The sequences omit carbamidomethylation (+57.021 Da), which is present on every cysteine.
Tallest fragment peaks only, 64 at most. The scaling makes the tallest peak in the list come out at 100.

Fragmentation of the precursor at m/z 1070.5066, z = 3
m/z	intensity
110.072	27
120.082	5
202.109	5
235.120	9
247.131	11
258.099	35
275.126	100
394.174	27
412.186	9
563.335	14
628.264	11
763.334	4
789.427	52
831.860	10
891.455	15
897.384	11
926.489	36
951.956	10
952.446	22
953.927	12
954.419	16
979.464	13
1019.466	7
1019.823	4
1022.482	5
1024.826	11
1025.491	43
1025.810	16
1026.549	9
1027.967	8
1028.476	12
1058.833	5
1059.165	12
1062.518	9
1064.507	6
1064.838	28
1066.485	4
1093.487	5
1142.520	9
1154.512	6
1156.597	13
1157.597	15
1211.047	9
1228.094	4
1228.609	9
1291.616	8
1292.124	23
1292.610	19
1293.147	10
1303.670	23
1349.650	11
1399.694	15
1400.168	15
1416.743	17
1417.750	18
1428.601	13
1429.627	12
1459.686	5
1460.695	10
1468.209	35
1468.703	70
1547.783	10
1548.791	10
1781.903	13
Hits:
1. HHHTDGAYFGTGFPHMLFMVHPEYRPK: probable
PTMs: none; Molecular formula: C149H205N41O36S2; Share of listed intensity explained: 66%; Bond coverage: 13 of 26; From protein: Casein kinase II subunit beta (CSNK2B, P67870); Species: Homo sapiens
Annotated peaks: y4 (563.335), y6 (789.427), y7 (926.489), y9 (1156.597), y10 (1303.670), y11 (1416.743), y12 (1547.783), y14 (1781.903), y14^2 (891.455), y22^2 (1291.616), y25^2 (1468.209), y26^3 (1024.826), b2 (275.126), b3 (412.186), b5 (628.264), b13 (1428.601), b14^2 (763.334), b15^2 (831.860), b16^2 (897.384), b17^2 (953.927), b20^2 (1142.520), b21^2 (1211.047), y25-NH3^2 (1459.686), b3-H2O (394.174), a2 (247.131), precursor-H2O^3 (1064.507), precursor-NH3^3 (1064.838), PH internal (235.120), H immonium (110.072), F immonium (120.082), y9 13C (1157.597), y22^2 13C (1292.124), y11 13C (1417.750), y25^2 13C (1468.703), y12 13C (1548.791)

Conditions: In terms of species, the sample is from Homo sapiens. Proteolysis was carried out with trypsin. Peptides were fragmented with HCD.